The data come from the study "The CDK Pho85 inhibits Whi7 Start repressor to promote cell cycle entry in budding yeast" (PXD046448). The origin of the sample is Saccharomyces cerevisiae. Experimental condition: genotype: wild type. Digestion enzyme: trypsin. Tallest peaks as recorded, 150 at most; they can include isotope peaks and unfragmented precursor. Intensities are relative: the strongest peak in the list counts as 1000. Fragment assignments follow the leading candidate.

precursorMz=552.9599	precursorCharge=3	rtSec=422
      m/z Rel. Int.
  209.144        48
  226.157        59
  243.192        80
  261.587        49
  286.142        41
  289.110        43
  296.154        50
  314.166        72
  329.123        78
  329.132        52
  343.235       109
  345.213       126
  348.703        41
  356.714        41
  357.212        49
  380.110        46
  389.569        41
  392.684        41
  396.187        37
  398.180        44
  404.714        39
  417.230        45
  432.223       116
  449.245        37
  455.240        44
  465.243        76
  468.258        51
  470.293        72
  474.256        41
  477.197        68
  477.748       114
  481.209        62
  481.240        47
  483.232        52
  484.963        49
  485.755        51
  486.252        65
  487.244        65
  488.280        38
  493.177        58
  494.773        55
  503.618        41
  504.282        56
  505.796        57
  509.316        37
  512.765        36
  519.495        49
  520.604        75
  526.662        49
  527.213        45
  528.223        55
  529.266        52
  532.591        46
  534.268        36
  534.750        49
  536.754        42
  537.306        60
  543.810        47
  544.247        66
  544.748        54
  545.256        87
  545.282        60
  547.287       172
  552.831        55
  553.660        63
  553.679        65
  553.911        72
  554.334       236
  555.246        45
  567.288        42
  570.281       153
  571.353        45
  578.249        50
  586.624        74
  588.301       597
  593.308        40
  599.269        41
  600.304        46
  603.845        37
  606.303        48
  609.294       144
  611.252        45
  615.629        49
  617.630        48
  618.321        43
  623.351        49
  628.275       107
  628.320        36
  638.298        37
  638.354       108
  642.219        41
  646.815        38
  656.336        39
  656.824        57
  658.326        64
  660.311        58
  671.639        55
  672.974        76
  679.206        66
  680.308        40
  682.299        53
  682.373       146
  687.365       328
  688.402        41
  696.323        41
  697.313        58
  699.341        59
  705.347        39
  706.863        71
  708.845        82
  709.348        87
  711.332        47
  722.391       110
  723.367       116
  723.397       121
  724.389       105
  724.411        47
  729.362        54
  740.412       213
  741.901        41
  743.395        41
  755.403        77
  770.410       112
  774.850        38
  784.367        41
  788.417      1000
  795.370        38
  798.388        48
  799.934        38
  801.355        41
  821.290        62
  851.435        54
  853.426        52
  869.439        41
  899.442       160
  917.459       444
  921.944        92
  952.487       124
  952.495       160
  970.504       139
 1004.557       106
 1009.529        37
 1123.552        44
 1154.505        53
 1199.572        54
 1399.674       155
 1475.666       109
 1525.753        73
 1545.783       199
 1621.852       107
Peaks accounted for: y3 +TPK at 345.213, y4 +E at 474.256, y5 +N at 588.301, y6 +V at 687.365, y7 +T at 788.417, y8 +E at 917.459, y10++ +NW at 609.294, b3 +LKT at 343.235, b6 +PNW at 740.412, b8 +ET at 970.504, b8++ at 485.755, b11++ +VNE at 656.824, y2-H2O at 226.157, y5-NH3++ at 286.142, y7-H2O at 770.410, y8-H2O at 899.442, y10-H2O at 1199.572, y12-H2O++ at 699.341, y13-H2O at 1525.753, b5-NH3 at 537.306, b7-H2O at 851.435, b8-H2O at 952.487, precursor-NH3+++ at 547.287, PNWET internal at 628.275
Match: LKTPNWETVNETPK
Confidence: 99%
Modifications: none
Molecular formula: C74H117N19O24
Theoretical neutral mass: 1655.8519 Da
Precursor error: +3.6 ppm
Share of listed intensity explained: 36%
Cleavages seen: 8 of 13
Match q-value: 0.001
Protein: Protein SRL3 (SRL3, P36167)
Precursor neutral mass: 1655.858 Da
Specificity: one end was not made by the enzyme